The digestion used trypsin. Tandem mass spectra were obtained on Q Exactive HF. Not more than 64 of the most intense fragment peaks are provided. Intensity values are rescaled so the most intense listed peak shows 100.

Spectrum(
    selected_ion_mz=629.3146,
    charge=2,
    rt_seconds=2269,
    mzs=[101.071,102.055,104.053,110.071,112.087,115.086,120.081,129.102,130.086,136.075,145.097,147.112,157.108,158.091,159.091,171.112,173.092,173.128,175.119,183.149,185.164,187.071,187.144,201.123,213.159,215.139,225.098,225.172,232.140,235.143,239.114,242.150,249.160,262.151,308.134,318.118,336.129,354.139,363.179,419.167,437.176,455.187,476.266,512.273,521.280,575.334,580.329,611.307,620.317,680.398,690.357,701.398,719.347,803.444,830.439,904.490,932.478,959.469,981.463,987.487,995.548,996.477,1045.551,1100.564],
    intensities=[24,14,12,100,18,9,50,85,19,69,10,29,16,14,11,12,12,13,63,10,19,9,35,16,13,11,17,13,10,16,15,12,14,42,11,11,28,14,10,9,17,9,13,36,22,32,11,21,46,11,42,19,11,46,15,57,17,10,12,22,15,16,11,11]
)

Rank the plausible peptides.
1) ESHTIDVLMGR	99%

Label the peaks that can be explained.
{"175.119": "y1", "232.140": "y2", "363.179": "y3", "476.266": "y4", "575.334": "y5", "690.357": "y6", "803.444": "y7", "904.490": "y8", "521.280": "y9++", "354.139": "b3", "455.187": "b4", "157.108": "y1-H2O", "158.091": "y1-NH3", "512.273": "y9-H2O++", "336.129": "b3-H2O", "437.176": "b4-H2O", "102.055": "a1", "620.317": "p-H2O++", "185.164": "VL-CO internal", "187.144": "TI-CO internal", "213.159": "VL internal", "215.139": "TI internal", "225.098": "SH internal", "239.114": "HT internal", "104.053": "imm(M)", "110.071": "imm(H)", "112.087": "imm(R-NH3)"}

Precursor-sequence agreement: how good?
Calculation gives m/z 629.3164, hence an error of -2.9 ppm.

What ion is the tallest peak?
m/z 110.071 corresponds to imm(H), i.e. the immonium ion of histidine.